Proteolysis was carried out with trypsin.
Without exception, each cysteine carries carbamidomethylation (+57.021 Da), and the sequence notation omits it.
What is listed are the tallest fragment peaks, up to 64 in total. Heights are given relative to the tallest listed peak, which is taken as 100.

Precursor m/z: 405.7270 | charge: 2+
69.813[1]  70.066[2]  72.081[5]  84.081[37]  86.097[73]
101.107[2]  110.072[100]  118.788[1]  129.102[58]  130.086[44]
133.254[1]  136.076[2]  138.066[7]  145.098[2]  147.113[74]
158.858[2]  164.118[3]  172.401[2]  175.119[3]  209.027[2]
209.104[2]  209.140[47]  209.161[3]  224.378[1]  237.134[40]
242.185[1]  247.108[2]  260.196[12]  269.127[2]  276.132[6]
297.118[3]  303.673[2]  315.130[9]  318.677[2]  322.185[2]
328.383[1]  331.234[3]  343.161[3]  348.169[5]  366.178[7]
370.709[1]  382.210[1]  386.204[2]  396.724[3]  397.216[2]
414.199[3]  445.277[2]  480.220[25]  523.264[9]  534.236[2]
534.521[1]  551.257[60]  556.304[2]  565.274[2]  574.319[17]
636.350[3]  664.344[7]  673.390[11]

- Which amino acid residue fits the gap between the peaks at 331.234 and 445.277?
  Peak-to-peak difference 114.043; matches asparagine (N), residue mass 114.043.

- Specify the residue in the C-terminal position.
  The residue is lysine (K).

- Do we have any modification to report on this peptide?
  Modifications to report: none.

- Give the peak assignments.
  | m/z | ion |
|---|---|
| 72.081 | imm V |
| 84.081 | imm K-NH3 |
| 86.097 | imm L/I |
| 101.107 | imm K |
| 110.072 | imm H |
| 129.102 | y(1)-H2O |
| 130.086 | y(1)-NH3 |
| 147.113 | y(1) |
| 209.140 | a(2) |
| 237.134 | b(2) |
| 242.185 | y(2)-H2O |
| 260.196 | y(2) |
| 276.132 | b(5)++ |
| 297.118 | internal ENA-H2O |
| 315.130 | internal ENA |
| 331.234 | y(3) |
| 343.161 | internal VEN |
| 348.169 | b(3)-H2O |
| 366.178 | b(3) |
| 396.724 | prec-H2O++ |
| 397.216 | prec-NH3++ |
| 414.199 | internal VENA |
| 445.277 | y(4) |
| 480.220 | b(4) |
| 523.264 | a(5) |
| 551.257 | b(5) |
| 556.304 | y(5)-H2O |
| 574.319 | y(5) |
| 636.350 | a(6) |
| 664.344 | b(6) |
| 673.390 | y(6) |

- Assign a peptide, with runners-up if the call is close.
  HVENALK
P(correct): 0.99